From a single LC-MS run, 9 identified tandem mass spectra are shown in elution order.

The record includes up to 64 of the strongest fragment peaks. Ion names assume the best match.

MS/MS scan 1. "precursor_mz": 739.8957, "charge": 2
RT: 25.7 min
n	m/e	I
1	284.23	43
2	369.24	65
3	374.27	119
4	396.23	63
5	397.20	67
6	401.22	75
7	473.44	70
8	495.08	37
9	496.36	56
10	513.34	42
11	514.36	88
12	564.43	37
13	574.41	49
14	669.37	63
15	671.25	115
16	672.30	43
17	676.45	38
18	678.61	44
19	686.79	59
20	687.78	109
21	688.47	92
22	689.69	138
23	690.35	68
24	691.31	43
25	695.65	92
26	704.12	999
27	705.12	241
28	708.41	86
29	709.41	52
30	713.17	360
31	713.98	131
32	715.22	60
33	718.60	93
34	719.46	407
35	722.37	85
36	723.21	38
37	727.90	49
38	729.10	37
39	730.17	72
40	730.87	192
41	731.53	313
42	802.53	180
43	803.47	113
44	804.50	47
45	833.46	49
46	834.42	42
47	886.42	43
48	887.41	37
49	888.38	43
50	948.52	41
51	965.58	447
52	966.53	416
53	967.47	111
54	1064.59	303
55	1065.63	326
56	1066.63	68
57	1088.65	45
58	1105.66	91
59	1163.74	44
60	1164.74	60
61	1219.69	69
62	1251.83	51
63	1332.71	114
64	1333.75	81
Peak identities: y3 at 374.27, y4 at 473.44, y5 at 574.41, y7 at 803.47, y8 at 966.53, y9 at 1065.63, y10 at 1164.74, y11 at 1251.83, b5 at 513.34, b6 at 676.45, b10 at 1105.66, b11 at 1219.69, b12 at 1332.71, y8-H2O at 948.52, b4-H2O at 396.23, b4-NH3 at 397.20, b5-NH3 at 496.36, b8-NH3 at 888.38, b10-NH3 at 1088.65, precursor-H2O++ at 730.87, y7 isotope at 804.50, y8 isotope at 967.47, y9 isotope at 1066.63, b12 isotope at 1333.75
Ranked matches: {"INSVVYNN(+0.98)TVNIK": "90%", "INSVVYN(+0.98)NTVNIK": "5%"}
Mods: deamidation on N8
Calculated mass: 1477.7777 Da
Precursor error: -0.5 ppm
Neutral mass: 1477.777 Da

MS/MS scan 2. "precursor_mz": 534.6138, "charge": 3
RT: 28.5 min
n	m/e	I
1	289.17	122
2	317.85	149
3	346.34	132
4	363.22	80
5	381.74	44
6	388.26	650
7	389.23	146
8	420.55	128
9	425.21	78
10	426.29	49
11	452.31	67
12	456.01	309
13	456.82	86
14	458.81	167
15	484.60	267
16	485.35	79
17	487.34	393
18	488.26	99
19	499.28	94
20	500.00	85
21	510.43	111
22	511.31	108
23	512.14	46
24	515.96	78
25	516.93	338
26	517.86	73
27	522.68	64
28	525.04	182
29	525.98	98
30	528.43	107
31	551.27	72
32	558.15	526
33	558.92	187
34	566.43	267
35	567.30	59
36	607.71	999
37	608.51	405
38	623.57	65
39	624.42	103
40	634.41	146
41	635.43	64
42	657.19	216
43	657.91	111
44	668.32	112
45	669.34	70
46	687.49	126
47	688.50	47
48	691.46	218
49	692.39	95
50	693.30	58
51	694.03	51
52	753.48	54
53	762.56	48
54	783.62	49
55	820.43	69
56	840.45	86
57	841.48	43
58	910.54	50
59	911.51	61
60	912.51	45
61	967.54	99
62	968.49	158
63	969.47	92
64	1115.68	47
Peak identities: y2 at 289.17, y3 at 388.26, y4 at 487.34, y5 at 634.41, y5++ at 317.85, y6 at 691.46, y6++ at 346.34, y7 at 762.56, y7++ at 381.74, b4 at 426.29, b8 at 840.45, b9 at 911.51, b9++ at 456.01, b10 at 968.49, b11 at 1115.68, b11++ at 558.15, b12++ at 607.71, y3 isotope at 389.23, y4 isotope at 488.26, y5 isotope at 635.43, y6 isotope at 692.39, b8 isotope at 841.48, b9 isotope at 912.51, b10 isotope at 969.47
Ranked matches: {"TPVQVN(+0.98)EAAGFVVNR": "90%"}
Mods: deamidation on N6
Calculated mass: 1600.8209 Da
Precursor error: -0.8 ppm
Neutral mass: 1600.820 Da

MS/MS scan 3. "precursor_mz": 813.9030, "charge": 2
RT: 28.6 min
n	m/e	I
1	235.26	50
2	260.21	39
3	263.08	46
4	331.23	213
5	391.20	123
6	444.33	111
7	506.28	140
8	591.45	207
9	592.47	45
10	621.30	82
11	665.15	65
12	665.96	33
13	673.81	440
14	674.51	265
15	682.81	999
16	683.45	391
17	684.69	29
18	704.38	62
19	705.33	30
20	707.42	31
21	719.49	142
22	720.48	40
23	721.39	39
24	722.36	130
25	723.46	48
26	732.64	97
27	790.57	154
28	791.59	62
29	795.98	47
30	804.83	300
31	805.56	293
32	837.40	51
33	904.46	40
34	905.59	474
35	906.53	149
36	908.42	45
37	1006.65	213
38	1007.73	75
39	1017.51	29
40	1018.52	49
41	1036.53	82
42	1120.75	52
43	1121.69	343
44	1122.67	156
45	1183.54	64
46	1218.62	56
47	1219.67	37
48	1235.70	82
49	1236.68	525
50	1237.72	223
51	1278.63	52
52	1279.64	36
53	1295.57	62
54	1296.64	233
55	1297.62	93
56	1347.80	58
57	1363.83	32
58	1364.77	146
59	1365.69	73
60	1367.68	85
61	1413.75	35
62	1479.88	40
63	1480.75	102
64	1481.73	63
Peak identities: y2 at 260.21, y3 at 331.23, y4 at 444.33, y5 at 591.45, y6 at 719.49, y7 at 790.57, y8 at 905.59, y9 at 1006.65, y10 at 1121.69, y11 at 1236.68, y12 at 1364.77, y12++ at 682.81, y13++ at 732.64, b2 at 263.08, b3 at 391.20, b4 at 506.28, b5 at 621.30, b6 at 722.36, b7 at 837.40, b8 at 908.42, b9 at 1036.53, b10 at 1183.54, b11 at 1296.64, b12 at 1367.68, b13 at 1480.75, y11-H2O at 1218.62, y12-NH3 at 1347.80, y12-H2O++ at 673.81, b6-H2O at 704.38, b9-H2O at 1018.52, b11-H2O at 1278.63, a2 at 235.26, precursor-H2O++ at 804.83, y5 isotope at 592.47, y6 isotope at 720.48, b6 isotope at 723.46, y7 isotope at 791.59, y8 isotope at 906.53, y9 isotope at 1007.73, y10 isotope at 1122.67, y11 isotope at 1237.72, b11 isotope at 1297.62, y12 isotope at 1365.69, b13 isotope at 1481.73
Ranked matches: {"YVQDN(+0.98)TDAQFIALK": "98%"}
Mods: deamidation on N5
Calculated mass: 1625.7937 Da
Precursor error: -1.4 ppm
Neutral mass: 1625.791 Da

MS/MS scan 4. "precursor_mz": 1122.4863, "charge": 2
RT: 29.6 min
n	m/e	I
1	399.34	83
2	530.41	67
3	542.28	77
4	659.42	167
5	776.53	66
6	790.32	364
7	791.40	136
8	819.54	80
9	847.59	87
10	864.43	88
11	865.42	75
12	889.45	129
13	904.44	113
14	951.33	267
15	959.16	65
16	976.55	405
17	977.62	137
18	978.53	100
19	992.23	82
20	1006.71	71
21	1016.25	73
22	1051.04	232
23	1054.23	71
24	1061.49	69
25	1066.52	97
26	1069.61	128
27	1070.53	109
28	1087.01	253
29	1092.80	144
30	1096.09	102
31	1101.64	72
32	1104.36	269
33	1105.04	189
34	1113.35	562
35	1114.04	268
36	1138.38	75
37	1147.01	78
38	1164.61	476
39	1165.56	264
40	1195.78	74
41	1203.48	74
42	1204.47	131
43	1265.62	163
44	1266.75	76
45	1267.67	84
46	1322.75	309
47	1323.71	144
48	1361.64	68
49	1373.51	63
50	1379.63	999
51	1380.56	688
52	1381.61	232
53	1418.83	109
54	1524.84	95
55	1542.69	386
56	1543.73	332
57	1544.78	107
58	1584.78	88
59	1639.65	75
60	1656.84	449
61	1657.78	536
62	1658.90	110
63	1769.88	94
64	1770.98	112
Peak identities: y3 at 399.34, y4 at 530.41, y5 at 659.42, y6 at 790.32, y7 at 889.45, y8 at 976.55, y10 at 1164.61, y11 at 1265.62, y12 at 1322.75, y13 at 1379.63, y14 at 1542.69, y15 at 1656.84, y16 at 1769.88, y17++ at 951.33, y19++ at 1051.04, b8 at 864.43, b13 at 1267.67, b16 at 1584.78, y13-H2O at 1361.64, y14-H2O at 1524.84, y15-NH3 at 1639.65, y18-H2O++ at 1006.71, b8-NH3 at 847.59, b9-NH3 at 904.44, b11-H2O at 1061.49, precursor-H2O++ at 1113.35, y6 isotope at 791.40, y8 isotope at 977.62, y10 isotope at 1165.56, y11 isotope at 1266.75, y12 isotope at 1323.71, y13 isotope at 1380.56, y14 isotope at 1543.73, y15 isotope at 1657.78, y16 isotope at 1770.98
Ranked matches: {"AAAEMLNYGGTGMSVMEMSHR isolated at M+1": "98%"}
Mods: none
Calculated mass: 2241.9639 Da
Neutral mass: 2242.958 Da (M+1 peak)

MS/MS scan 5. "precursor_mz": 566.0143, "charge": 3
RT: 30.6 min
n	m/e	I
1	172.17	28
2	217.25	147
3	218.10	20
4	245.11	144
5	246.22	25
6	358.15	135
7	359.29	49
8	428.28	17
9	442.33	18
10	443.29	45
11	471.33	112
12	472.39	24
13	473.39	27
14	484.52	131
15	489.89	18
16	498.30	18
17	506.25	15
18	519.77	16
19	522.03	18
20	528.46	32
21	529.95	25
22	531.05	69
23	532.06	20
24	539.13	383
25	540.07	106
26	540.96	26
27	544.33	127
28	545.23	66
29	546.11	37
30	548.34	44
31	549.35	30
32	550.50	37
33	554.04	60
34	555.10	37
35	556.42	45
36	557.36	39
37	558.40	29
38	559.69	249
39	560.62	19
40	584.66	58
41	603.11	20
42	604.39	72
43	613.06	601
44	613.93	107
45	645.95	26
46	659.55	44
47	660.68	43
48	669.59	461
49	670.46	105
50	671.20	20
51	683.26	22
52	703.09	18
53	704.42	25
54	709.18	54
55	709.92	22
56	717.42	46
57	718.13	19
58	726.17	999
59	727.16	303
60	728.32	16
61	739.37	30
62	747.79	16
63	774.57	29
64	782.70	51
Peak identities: y12++ at 613.06, y13++ at 669.59, y14++ at 726.17, y14+++ at 484.52, y15++ at 782.70, b2 at 245.11, b3 at 358.15, b4 at 471.33, a2 at 217.25, precursor-H2O+++ at 559.69, b4 isotope at 472.39
Ranked matches: {"MIIIGEKLNGAIPVVK isolated at M+1": "99%"}
Mods: none
Calculated mass: 1694.0164 Da
Neutral mass: 1695.021 Da (M+1 peak)

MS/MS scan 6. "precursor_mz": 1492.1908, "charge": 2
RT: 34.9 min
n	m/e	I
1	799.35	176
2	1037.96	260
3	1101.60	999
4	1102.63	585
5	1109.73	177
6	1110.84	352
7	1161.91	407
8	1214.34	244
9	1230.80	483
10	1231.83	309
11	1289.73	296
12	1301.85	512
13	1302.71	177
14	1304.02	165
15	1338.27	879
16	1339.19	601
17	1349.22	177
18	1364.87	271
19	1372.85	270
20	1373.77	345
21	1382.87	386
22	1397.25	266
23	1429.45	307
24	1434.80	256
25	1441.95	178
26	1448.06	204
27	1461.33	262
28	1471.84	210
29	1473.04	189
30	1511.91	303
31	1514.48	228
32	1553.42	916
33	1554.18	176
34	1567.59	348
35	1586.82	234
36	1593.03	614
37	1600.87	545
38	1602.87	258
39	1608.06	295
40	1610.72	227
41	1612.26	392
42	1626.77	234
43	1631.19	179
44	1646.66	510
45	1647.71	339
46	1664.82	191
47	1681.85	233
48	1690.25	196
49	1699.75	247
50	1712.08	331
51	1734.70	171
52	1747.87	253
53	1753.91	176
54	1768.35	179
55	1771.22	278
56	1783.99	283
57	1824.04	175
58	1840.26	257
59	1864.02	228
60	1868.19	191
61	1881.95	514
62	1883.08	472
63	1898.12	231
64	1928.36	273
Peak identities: y10 at 1101.60, y11 at 1230.80, y12 at 1301.85, y13 at 1372.85, y14 at 1471.84, y15 at 1600.87, y17 at 1771.22, b13 at 1382.87, b14 at 1511.91, b15 at 1610.72, b16 at 1681.85, b18 at 1881.95, b13-H2O at 1364.87, b18-H2O at 1864.02, y10 isotope at 1102.63, y11 isotope at 1231.83, y12 isotope at 1302.71, b18 isotope at 1883.08
Ranked matches: {"SASAYETEELMAVEVAAEPAAENSPM(+15.99)LR isolated at M+1": "90%"}
Mods: oxidation on M26
Calculated mass: 2981.3634 Da
Neutral mass: 2982.367 Da (M+1 peak)

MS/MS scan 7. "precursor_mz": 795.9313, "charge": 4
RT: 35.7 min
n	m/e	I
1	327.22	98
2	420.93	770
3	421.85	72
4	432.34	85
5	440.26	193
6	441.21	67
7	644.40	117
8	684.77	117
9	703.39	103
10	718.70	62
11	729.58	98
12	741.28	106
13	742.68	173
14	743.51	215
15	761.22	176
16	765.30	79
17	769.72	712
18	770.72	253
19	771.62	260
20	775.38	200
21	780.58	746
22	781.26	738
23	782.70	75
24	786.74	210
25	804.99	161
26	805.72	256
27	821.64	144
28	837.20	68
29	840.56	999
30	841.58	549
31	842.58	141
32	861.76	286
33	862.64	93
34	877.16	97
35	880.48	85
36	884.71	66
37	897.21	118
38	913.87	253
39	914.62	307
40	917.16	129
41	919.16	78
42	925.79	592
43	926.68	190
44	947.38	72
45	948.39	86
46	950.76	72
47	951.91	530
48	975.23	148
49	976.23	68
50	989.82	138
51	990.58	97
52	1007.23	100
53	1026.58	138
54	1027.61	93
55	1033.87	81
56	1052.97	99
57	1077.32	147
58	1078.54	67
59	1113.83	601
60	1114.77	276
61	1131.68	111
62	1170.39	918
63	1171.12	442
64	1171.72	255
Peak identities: y4 at 432.34, y6 at 644.40, y7 at 743.51, y8 at 840.56, y8++ at 420.93, y14++ at 769.72, y15++ at 804.99, y16++ at 861.76, y17++ at 897.21, y18++ at 925.79, y20++ at 1033.87, y21++ at 1077.32, y21+++ at 718.70, y23+++ at 775.38, y25+++ at 837.20, y26+++ at 880.48, y28+++ at 951.91, b4 at 327.22, b5 at 440.26, b11 at 1026.58, b16++ at 729.58, b18++ at 821.64, b21++ at 975.23, b23++ at 1113.83, b24++ at 1170.39, b5 isotope at 441.21, y8 isotope at 841.58, b11 isotope at 1027.61
Ranked matches: {"AAAIITEEGGLSSEGAIAGLHYNIPVIVGVEK isolated at M+2": "98%"}
Mods: none
Calculated mass: 3177.6921 Da
Neutral mass: 3179.696 Da (M+2 peak)

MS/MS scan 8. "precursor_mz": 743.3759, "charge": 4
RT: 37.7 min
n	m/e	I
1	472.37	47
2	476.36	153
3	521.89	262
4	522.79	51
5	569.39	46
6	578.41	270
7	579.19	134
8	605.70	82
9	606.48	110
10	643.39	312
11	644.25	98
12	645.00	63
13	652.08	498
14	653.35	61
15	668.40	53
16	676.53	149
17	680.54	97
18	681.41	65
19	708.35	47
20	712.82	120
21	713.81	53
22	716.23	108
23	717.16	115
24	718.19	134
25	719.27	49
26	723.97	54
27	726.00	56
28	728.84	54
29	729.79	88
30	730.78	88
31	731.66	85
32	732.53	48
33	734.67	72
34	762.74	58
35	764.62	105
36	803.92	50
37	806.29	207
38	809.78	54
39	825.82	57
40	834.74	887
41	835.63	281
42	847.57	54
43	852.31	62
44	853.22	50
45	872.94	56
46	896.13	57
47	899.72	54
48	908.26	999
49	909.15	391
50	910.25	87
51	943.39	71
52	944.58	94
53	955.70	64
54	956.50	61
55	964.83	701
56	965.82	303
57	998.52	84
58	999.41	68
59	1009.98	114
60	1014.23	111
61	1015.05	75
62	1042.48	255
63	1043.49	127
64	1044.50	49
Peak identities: y13++ at 712.82, y15++ at 806.29, y16++ at 834.74, y17++ at 908.26, y18++ at 964.83, y18+++ at 643.39, y19++ at 1014.23, y19+++ at 676.53, b8 at 943.39, b9 at 1042.48, b9++ at 521.89, b10++ at 578.41, b11++ at 652.08, b12++ at 680.54, b6-H2O at 708.35, b9 isotope at 1043.49
Ranked matches: {"HSLIC(+57.02)DGC(+57.02)VIFGSVENSIISHDIIVGK isolated at M+1": "85%", "HSLIC(+57.02)DGC(+57.02)VIFGSVEN(+0.98)SIISHDIIVGK": "5%"}
Mods: carbamidomethylation on C5 and carbamidomethylation on C8
Calculated mass: 2968.4787 Da
Neutral mass: 2969.474 Da (M+1 peak)

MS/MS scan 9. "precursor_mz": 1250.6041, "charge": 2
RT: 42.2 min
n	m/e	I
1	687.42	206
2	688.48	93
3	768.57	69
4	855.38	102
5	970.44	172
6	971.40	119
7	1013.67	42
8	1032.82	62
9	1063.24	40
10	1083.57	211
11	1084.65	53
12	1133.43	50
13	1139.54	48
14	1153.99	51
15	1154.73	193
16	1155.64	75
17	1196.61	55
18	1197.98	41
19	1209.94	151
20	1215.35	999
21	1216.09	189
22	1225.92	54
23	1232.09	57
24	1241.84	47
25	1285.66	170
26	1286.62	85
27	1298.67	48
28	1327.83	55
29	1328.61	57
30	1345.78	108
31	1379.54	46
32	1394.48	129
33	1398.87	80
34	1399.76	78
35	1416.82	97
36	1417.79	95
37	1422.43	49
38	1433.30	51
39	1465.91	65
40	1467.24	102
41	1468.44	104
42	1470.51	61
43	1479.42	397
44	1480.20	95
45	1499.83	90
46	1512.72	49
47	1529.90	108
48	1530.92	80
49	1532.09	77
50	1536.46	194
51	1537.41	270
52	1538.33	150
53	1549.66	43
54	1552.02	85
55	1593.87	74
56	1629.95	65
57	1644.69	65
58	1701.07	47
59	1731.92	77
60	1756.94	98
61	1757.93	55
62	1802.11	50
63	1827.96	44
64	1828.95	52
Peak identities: y7 at 768.57, y8 at 855.38, y9 at 970.44, y10 at 1083.57, y11 at 1154.73, y12 at 1285.66, y13 at 1398.87, y14 at 1499.83, y17 at 1756.94, y18 at 1827.96, y21++ at 1063.24, b14 at 1345.78, b15 at 1416.82, b16 at 1529.90, b18 at 1731.92, b14-H2O at 1327.83, y9 isotope at 971.40, y11 isotope at 1155.64, y12 isotope at 1286.62, y13 isotope at 1399.76, b15 isotope at 1417.79, b16 isotope at 1530.92, y17 isotope at 1757.93, y18 isotope at 1828.95
Ranked matches: {"SAESALLAGAETLMALDSSANAYSR isolated at M+1": "99%"}
Mods: none
Calculated mass: 2498.1959 Da
Neutral mass: 2499.194 Da (M+1 peak)

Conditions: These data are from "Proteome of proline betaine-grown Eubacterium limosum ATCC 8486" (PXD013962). Organism: Eubacterium limosum. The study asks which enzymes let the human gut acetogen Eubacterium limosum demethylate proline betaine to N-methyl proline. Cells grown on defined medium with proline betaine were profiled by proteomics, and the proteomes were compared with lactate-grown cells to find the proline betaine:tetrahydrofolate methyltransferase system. Conditions of this sample: strain: ATCC 8486; material: cells; medium: defined medium with 50 mM proline betaine; treatment: growth substrate proline betaine. Peptides were produced with trypsin as the protease. Spectra from Orbitrap Fusion. Fragment m/z values are accurate only to about 0.5.